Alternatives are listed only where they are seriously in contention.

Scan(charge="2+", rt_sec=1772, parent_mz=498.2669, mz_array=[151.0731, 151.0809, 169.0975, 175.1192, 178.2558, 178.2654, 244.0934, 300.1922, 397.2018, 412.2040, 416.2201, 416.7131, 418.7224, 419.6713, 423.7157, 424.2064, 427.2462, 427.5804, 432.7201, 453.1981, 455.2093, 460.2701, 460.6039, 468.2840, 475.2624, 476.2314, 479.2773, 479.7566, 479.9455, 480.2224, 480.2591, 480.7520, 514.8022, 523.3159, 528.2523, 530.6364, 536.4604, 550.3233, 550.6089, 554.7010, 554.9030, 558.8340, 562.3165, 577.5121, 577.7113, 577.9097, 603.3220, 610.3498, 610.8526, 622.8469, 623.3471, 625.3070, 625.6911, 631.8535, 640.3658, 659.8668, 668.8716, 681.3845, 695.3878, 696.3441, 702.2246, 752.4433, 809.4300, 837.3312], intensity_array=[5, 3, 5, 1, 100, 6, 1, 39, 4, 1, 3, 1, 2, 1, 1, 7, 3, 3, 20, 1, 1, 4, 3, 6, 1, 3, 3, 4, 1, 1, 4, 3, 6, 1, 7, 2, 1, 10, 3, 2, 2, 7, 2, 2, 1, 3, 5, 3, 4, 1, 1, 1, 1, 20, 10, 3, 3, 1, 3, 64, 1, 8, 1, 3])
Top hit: NERQPAPAL - 0.99
Modified residues: none
Formula: C42H70N14O14
Monoisotopic mass: 994.5196 Da
Matched intensity: 37%
Cleavages seen: 6 of 8
Source protein: Phosphatidylinositol 3-kinase regulatory subunit alpha (PIK3R1, P27986)
Organism: Homo sapiens
Observed mass: 994.519 Da
Stretches of unproven order: N1-E2, R3-Q4
Fragment assignments: 300.1922: y3 | 468.2840: y5 | 752.4433: y7 | 244.0934: b2 | 528.2523: b4 | 625.3070: b5 | 696.3441: b6 | 397.2018: b7++ | 432.7201: b8++ | 423.7157: b8-H2O++ | 424.2064: b8-NH3++

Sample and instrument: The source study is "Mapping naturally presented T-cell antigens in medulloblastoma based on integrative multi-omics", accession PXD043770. The sample was sourced from Homo sapiens. These are peptides measured without any protease digest. Spectra were acquired by CID fragmentation; the instrument was Orbitrap Fusion Lumos.